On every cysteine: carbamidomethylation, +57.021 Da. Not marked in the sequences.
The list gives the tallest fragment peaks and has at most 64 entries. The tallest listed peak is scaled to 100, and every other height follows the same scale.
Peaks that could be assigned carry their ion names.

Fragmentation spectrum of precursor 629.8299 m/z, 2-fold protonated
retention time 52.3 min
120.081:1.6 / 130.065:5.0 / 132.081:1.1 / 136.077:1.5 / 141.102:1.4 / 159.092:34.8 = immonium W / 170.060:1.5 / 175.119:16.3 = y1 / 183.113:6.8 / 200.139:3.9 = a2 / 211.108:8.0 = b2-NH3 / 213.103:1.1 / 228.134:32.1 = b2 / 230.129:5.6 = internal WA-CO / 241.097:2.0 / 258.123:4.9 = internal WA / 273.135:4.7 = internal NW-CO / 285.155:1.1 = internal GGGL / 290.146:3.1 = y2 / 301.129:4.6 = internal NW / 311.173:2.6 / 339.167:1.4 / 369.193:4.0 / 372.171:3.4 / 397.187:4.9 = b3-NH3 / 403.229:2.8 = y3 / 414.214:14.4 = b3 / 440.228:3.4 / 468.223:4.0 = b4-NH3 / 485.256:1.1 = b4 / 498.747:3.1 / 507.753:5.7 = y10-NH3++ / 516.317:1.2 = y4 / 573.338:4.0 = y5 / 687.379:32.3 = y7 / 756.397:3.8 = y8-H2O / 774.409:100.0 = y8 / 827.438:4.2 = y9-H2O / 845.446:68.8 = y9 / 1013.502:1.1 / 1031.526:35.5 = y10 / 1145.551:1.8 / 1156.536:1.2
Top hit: LNWASGGGLIDR
Certainty: high, 99%
Mods: none | Chemical formula: C55H87N17O17 | Error: -1.1 ppm | Share of listed intensity explained: 90% | Cleavages seen: 9 of 11 | From protein: RRM domain-containing protein (SMACR_01453, A0A8S8ZVD5) | Precursor neutral mass: 1257.645 Da | Residues whose order the peaks leave open: L1-N2

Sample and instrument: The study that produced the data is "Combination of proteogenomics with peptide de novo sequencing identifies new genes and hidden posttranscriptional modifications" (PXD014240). The sample under study is from Sordaria macrospora. Sample conditions: strain: R19027 (wild type); genotype: wild type; genome: PRJNA391581; material: mycelium; time: 7 days; medium: BMM liquid medium; method: trypsin digestion, pH 8. Protease: trypsin.